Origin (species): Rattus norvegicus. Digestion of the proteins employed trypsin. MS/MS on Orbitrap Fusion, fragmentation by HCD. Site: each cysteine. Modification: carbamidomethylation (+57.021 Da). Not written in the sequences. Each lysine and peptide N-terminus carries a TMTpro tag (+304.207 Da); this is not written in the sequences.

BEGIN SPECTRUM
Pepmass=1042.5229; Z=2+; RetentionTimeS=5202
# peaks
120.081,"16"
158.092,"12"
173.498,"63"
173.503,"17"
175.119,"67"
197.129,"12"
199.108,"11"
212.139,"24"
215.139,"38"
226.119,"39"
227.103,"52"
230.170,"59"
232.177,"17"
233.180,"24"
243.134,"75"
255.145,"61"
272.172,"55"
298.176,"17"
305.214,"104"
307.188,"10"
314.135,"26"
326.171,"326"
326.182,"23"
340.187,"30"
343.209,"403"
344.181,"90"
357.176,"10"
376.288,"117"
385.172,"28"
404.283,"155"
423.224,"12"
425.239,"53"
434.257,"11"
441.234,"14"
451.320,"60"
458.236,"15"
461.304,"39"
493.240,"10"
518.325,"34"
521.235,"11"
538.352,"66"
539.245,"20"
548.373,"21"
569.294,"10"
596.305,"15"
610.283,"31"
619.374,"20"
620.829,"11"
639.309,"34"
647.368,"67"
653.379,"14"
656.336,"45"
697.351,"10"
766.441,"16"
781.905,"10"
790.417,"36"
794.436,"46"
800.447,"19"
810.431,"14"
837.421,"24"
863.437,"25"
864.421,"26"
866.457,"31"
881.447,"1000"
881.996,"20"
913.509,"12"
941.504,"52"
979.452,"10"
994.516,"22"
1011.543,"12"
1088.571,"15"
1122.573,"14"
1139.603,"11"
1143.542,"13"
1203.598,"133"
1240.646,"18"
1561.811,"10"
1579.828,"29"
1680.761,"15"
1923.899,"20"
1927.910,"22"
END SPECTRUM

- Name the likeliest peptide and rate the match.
  VGGEFFFDPQPTDAPR
Chance of being right: 0.99

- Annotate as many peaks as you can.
  175.119 y1, 272.172 y2, 343.209 y3, 458.236 y4, 656.336 y6, 881.447 y8, 1143.542 y10, 1680.761 y15, 404.283 b1, 461.304 b2, 518.325 b3, 647.368 b4, 794.436 b5, 941.504 b6, 1088.571 b7, 1203.598 b8, 158.092 y1-NH3, 255.145 y2-NH3, 326.182 y3-NH3, 639.309 y6-NH3, 863.437 y8-H2O, 864.421 y8-NH3, 979.452 y9-NH3, 376.288 a1, 619.374 a4, 766.441 a5, 913.509 a6, 199.108 PT internal, 226.119 PQ internal, 314.135 PTD internal, 385.172 PTDA internal, 539.245 PQPTD internal, 610.283 PQPTDA internal, 120.081 imm. F, 305.214 whole tag

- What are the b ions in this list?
  b1, b2, b3, b4, b5, b6, b7 and b8.

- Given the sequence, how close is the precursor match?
  By calculation the m/z is 1042.5240, which means an error of -1.1 ppm.

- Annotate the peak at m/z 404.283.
  For m/z 404.283, the assignment is b1: the first residue (V), charge 1+.